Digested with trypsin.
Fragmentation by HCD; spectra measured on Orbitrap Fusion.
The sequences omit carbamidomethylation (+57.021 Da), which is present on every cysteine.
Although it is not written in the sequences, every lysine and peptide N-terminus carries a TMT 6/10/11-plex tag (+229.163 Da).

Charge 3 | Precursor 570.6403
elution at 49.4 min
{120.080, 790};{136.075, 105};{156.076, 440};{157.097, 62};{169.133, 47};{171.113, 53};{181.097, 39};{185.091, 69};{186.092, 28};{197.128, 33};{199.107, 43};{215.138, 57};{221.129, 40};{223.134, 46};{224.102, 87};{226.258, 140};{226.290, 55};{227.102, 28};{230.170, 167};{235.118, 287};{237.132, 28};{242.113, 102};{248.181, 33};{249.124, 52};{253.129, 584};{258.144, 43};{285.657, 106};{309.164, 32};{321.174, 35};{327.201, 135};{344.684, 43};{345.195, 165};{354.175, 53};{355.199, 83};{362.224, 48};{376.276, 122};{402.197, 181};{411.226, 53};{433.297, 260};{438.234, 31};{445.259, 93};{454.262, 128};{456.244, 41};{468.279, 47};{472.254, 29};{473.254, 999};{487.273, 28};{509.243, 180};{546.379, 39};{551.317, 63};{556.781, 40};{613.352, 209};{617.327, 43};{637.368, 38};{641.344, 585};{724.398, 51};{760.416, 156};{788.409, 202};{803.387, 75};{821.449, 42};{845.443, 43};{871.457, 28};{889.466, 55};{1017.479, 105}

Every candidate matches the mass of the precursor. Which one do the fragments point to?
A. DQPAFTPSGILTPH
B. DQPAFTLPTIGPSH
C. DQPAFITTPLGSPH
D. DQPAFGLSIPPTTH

Answer: A (DQPAFTPSGILTPH). The number of matched b and y ions is 12 for A, 8 for B, 6 for C and 6 for D.

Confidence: 99%
Peak identities:
- b2+, 473.254
- immonium F, 120.080
- b4+, 641.344
- y2+, 253.129
- y1+, 156.076
- y2-H2O+, 235.118
- a4+, 613.352
- b5+, 788.409
- cleaved tag, 230.170
- b1+, 345.195
- a5+, 760.416
- int(PSG), 242.113
- a2+, 445.259
- int(PSG-H2O), 224.102
- int(PSGI), 355.199
- int(PS), 185.091
- int(PS-CO), 157.097
- int(LT), 215.138
- b6+, 889.466
- int(GI), 171.113
- y3+, 354.175
- y8++, 411.226
- int(FT), 249.124
- y7+, 724.398
- int(PSGIL), 468.279
- int(TP), 199.107
- int(SGI), 258.144
- y8+, 821.449
- int(FT-CO), 221.129
- int(TP-H2O), 181.097
- y6+, 637.368
- int(LT-H2O), 197.128
- b6-H2O+, 871.457